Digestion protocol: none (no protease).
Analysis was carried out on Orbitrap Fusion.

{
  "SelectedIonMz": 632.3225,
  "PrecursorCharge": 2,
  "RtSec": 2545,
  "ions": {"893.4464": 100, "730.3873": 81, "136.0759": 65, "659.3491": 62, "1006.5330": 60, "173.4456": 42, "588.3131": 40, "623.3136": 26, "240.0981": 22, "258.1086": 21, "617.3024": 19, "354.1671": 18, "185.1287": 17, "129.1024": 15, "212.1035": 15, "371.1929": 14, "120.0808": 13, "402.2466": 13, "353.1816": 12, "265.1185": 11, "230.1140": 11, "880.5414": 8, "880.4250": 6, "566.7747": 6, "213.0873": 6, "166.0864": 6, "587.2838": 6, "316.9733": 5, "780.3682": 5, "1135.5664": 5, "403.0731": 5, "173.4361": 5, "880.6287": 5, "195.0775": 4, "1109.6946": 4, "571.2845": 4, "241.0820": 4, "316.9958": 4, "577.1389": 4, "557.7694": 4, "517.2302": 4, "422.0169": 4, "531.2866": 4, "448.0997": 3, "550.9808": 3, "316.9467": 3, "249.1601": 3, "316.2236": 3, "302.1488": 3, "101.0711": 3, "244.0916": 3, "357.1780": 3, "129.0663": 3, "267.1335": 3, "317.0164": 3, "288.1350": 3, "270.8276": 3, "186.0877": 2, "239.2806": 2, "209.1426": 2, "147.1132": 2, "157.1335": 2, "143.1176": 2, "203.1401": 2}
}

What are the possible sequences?
QELYAAGENRL - 99%

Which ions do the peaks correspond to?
{"a1": 101.0711, "internal AG": 129.0663, "imm. Y": 136.0759, "a2": 230.1140, "b2-H2O": 240.0981, "b2-NH3": 241.0820, "internal EN": 244.0916, "b2": 258.1086, "b3-H2O": 353.1816, "b3-NH3": 354.1671, "y7-NH3^2": 357.1780, "b3": 371.1929, "y3": 402.2466, "b4-NH3": 517.2302, "y4": 531.2866, "b10-H2O^2": 557.7694, "b10^2": 566.7747, "y5-NH3": 571.2845, "b5-H2O": 587.2838, "y5": 588.3131, "prec-H2O^2": 623.3136, "y6": 659.3491, "y7": 730.3873, "y8": 893.4464, "y9": 1006.5330, "y10": 1135.5664}

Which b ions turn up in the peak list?
b2, b3 and b10.

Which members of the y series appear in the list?
y3, y4, y5, y6, y7, y8, y9 and y10.

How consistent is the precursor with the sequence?
Using the theoretical m/z of 632.3200, one obtains an error of +3.9 ppm.

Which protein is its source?
Annexin A11 (ANXA11, P50995), residues 362 to 372.